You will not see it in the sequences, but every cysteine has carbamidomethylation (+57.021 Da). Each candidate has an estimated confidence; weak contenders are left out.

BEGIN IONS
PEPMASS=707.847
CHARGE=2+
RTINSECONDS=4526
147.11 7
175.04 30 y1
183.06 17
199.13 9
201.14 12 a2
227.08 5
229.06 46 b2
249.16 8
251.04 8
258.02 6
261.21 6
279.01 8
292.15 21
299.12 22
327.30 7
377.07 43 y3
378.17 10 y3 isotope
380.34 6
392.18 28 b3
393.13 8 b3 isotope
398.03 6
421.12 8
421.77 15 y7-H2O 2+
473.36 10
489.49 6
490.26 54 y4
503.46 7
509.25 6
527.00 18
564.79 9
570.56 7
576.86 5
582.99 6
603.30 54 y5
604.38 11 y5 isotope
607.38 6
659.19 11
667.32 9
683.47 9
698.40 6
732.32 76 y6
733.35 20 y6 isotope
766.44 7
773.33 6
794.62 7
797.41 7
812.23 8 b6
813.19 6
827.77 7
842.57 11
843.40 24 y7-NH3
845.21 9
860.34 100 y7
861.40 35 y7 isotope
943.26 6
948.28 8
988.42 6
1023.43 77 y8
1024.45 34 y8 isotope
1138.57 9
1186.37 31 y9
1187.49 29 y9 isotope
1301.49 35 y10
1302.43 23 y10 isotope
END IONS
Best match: IDYYQEILSDR (firm, 99%)
Modifications: none | Monoisotopic mass: 1413.6776 Da | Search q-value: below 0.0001 | Neutral mass: 1413.679 Da

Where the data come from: Sample organism: Filifactor alocis. The study compares the whole proteomes of a Filifactor alocis reference strain and nine clinical oral isolates by label-free quantification, in triplicate cultures per strain. Strains carrying the RTX toxin gene ftxA are compared with strains lacking it. The sample: material: cells; medium: fastidious anaerobe agar; time: 3 days; extract: tryptic digest (PreOmics iST). Digest: trypsin. Instrument used: Orbitrap Fusion. Fragmentation used: HCD. Fragment masses are of low resolution, good to about 0.5 m/z.